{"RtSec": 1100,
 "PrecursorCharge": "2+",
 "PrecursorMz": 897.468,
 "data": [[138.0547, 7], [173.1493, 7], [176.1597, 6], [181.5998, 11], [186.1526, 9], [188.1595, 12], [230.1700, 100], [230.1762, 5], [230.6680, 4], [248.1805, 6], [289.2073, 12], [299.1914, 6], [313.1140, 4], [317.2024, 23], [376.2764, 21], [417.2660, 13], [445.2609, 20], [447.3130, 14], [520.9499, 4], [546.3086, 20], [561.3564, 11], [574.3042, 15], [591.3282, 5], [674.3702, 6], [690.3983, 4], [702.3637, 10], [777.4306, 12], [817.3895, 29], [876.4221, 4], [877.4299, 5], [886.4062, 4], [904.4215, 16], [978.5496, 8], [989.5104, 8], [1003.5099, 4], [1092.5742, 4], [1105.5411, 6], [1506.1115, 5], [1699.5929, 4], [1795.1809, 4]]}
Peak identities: y1 +K[TMT6plex] (376.28), y2 +A (447.31), y3 +N (561.36), y4 +E (690.40), y5 +S (777.43), y8 +DSL (1092.57), b1 +[TMT6plex]-S (317.20), b2 +Q (445.26), b3 +E (574.30), b4 +Q (702.36), b5 +D (817.39), b6 +S (904.42), b6-H2O (886.41), a1 (289.21), a2 (417.27), a3 (546.31), a4 (674.37), a6 (876.42), tag ion (230.17)
Candidate: [TMT6plex]-SQEQDSLSENAK[TMT6plex]
Probability correct: 99%
Also possible: none in contention
Chemical formula: C68[13C]8H126N18[15N]2O29; Share of listed intensity explained: 72%; Source protein: Golgin B1 (Golgb1, G3V6A8); Organism: Rattus norvegicus; Neutral mass: 1792.921 Da

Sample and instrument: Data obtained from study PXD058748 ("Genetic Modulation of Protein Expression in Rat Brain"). Taxonomy: Rattus norvegicus. Sample conditions: material: whole brain. The digest was prepared with trypsin. Instrument and fragmentation method: Orbitrap Fusion, HCD.